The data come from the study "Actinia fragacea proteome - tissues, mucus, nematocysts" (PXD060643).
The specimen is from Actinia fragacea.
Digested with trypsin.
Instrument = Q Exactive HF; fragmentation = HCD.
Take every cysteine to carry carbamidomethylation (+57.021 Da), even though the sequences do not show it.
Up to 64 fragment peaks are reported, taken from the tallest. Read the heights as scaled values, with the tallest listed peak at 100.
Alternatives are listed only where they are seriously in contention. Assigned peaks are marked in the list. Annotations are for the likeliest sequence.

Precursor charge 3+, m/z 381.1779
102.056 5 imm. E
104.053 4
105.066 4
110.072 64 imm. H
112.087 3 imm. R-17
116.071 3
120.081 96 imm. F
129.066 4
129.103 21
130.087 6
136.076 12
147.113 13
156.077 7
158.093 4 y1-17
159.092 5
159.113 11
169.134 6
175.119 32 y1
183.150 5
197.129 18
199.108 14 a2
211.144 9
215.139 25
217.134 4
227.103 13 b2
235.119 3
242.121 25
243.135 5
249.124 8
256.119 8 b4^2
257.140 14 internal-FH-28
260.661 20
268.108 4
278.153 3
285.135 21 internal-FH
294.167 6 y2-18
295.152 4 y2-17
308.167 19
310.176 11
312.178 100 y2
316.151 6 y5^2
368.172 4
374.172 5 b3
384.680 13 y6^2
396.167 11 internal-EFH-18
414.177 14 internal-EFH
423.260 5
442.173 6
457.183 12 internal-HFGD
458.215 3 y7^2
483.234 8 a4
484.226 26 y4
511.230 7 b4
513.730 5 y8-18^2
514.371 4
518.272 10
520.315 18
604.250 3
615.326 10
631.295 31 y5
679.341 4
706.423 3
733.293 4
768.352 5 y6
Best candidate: PEFHFGDHR (confidence 99%)
PTMs: none
Share of listed intensity explained: 62%
Bond coverage: 6 of 8
Neutral mass: 1140.512 Da
Peptide ends: one end was not made by the enzyme